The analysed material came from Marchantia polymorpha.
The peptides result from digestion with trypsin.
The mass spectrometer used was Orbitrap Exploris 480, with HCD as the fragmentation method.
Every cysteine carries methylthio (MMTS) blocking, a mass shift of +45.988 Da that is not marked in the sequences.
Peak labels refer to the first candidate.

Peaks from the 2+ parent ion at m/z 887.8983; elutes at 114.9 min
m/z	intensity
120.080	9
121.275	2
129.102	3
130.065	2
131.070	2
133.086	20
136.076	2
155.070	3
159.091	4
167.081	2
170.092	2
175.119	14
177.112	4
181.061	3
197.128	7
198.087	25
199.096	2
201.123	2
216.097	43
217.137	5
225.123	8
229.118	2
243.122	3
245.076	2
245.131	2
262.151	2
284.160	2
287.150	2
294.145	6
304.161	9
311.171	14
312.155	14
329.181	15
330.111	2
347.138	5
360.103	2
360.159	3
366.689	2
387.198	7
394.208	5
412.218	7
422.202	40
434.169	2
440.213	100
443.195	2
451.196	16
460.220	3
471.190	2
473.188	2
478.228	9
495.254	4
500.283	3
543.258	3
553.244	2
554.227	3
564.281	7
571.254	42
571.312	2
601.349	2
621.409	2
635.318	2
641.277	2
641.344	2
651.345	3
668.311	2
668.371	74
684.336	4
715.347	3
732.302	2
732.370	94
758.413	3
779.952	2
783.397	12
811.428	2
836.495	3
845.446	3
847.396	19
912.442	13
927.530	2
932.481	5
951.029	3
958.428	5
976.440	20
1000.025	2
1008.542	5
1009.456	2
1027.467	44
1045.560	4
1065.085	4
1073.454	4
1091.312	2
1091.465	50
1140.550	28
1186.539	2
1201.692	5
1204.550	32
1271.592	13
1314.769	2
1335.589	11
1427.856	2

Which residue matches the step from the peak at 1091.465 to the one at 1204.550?
The spacing comes out at 113.085. That corresponds to leucine or isoleucine (L/I), residue mass 113.084.

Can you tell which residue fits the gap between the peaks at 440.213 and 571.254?
Difference 131.041, in line with methionine (M) (residue mass 131.040).

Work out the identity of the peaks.
175.119 -> y1 +R; 304.161 -> y2 +E; 451.196 -> y3 +M[Oxidation]; 564.281 -> y4 +L; 635.318 -> y5 +A; 732.370 -> y6 +P; 847.396 -> y7 +D; 976.440 -> y8 +E; 1091.465 -> y9 +D; 1204.550 -> y10 +L; 1335.589 -> y11 +M; 225.123 -> b2 +[Gln->pyro-Glu]-QL; 312.155 -> b3 +S; 440.213 -> b4 +Q; 571.254 -> b5 +M; 684.336 -> b6 +L; 387.198 -> y3-CH4SO; 434.169 -> y3-NH3; 500.283 -> y4-CH4SO; 668.371 -> y6-CH4SO; 715.347 -> y6-NH3; 783.397 -> y7-CH4SO; 912.442 -> y8-CH4SO; 958.428 -> y8-H2O; 1027.467 -> y9-CH4SO; 1073.454 -> y9-H2O; 1140.550 -> y10-CH4SO; 1186.539 -> y10-H2O; 1271.592 -> y11-CH4SO; 294.145 -> b3-H2O; 422.202 -> b4-H2O; 553.244 -> b5-H2O; 554.227 -> b5-NH3; 197.128 -> a2; 284.160 -> a3; 412.218 -> a4; 543.258 -> a5; 198.087 -> int. SQ-H2O; 201.123 -> int. LS; 216.097 -> int. SQ; 217.137 -> int. ML-CO; 229.118 -> int. LD; 245.076 -> int. DE; 245.131 -> int. ML; 311.171 -> int. LSQ-H2O; 329.181 -> int. LSQ; 347.138 -> int. SQM; 360.103 -> int. DED; 360.159 -> int. MLD; 460.220 -> int. LSQM; 473.188 -> int. LDED

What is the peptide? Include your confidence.
[Gln->pyro-Glu]-QLSQMLDEDPALM[Oxidation]ER
How sure: 99%
Alternative assignments: -

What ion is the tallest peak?
The signal at m/z 440.213 corresponds to b4, namely the first 4 residues (QLSQ), charge 1+.

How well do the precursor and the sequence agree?
The expected m/z is 887.9029, making the error -5.2 ppm.

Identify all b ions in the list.
b2, b3, b4, b5 and b6.